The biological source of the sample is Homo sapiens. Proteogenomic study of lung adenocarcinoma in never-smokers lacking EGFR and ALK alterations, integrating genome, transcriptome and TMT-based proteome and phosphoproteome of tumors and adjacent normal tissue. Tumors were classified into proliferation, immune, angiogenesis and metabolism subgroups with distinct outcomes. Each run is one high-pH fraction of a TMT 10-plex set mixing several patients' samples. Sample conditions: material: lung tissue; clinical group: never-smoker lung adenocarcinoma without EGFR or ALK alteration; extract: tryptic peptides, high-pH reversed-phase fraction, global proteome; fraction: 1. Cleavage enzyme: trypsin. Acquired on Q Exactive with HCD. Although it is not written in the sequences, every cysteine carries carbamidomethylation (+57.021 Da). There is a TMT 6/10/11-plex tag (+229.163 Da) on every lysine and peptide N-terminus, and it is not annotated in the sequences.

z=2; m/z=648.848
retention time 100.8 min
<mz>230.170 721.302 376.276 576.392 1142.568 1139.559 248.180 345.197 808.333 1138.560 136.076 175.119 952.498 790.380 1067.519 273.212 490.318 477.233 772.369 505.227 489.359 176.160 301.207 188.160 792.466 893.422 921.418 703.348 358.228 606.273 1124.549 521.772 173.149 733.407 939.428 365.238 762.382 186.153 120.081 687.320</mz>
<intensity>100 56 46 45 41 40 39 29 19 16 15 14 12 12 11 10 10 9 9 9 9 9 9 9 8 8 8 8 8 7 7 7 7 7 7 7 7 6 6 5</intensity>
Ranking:
1) DCTDSLK (confidence 0.99)
Modified residues: only the fixed ones | Formula: C48[13C]8H95N11[15N]2O19S | Monoisotopic mass: 1295.6797 Da | Share of listed intensity explained: 53% | Protein: Transmembrane protein 131 (TMEM131, Q92545) | Location: 1001-1007 | Order taken from the database: none
Interpreted peaks: 376.276 y1 +K, 489.359 y2 +L, 576.392 y3 +S, 792.466 y5 +TD, 952.498 y6 +C, 345.197 b1 +D, 505.227 b2 +C, 606.273 b3 +T, 721.302 b4 +D, 808.333 b5 +S, 921.418 b6 +L, 477.233 a2, 893.422 a6, 230.170 cleaved tag